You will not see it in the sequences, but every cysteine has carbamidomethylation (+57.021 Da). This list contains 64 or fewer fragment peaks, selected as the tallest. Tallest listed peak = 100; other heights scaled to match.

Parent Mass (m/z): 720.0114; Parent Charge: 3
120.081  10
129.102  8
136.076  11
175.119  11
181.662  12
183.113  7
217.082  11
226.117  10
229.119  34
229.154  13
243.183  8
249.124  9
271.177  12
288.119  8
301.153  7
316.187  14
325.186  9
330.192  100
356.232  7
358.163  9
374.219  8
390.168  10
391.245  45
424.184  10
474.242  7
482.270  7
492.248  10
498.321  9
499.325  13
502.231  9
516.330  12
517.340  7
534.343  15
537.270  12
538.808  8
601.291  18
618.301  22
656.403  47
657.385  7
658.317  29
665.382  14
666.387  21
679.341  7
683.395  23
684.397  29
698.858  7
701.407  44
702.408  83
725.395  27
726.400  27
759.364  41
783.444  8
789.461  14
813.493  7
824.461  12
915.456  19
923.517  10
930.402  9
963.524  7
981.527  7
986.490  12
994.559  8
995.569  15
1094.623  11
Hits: {"IDEVSGEAELEAGVTGPEAER": "very high, 99%"}
Calculated monoisotopic mass: 2157.0073 Da
Precursor error: +2.3 ppm
From protein: Possible flavoprotein (Rv2251, L0TBR2)
Residues: 109-129
Organism: Mycobacterium tuberculosis
Measured neutral mass: 2157.012 Da
Explained peaks:
y1+: 175.119
b2+: 229.119
y5++: 301.153
b3+: 358.163
b6+: 601.291
y6+: 658.317
y13++: 679.341
y7+: 759.364
y9+: 915.456
b9+: 930.402
y10+: 986.490

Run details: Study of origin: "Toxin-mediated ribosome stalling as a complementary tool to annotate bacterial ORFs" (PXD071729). Species of origin: Mycobacterium tuberculosis H37Rv. Digestion: trypsin. Instrument of acquisition: Orbitrap Eclipse.